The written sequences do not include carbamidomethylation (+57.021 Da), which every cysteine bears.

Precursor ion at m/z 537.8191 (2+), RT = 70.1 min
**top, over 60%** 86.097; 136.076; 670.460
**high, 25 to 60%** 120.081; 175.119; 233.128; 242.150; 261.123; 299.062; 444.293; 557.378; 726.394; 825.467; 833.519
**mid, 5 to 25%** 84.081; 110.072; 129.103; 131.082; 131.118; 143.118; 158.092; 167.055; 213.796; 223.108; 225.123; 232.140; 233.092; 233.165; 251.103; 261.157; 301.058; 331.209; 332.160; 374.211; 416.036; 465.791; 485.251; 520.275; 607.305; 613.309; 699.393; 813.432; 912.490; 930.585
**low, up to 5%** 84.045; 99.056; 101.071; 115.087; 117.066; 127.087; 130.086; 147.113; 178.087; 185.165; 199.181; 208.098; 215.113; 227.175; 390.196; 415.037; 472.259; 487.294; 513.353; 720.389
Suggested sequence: GSPYLLLVGR
Confidence in the match: confident
Monoisotopic mass: 1073.6233 Da
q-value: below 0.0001
From protein: Major facilitator superfamily (MFS) profile domain-containing protein (DPMN_078907, A0A9D3YTF6)
Location: 253-262
Species: Dreissena polymorpha
Observed mass: 1073.624 Da
Order not fixed by the main ion series: G1-S2
Assigned peaks:
175.119 y1
232.140 y2
331.209 y3
444.293 y4
557.378 y5
670.460 y6
833.519 y7
930.585 y8
465.791 y8++
158.092 y1-NH3
215.113 y2-NH3
117.066 a2
199.181 internal LL-CO
227.175 internal LL
233.128 internal PY-CO
261.123 internal PY
487.294 internal PYLL
86.097 imm L/I
136.076 imm Y

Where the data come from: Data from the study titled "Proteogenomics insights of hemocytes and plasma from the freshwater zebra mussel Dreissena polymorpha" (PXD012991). Sample source (organism): Dreissena polymorpha. Enzymatic digestion was performed using trypsin. MS/MS acquired on Q Exactive.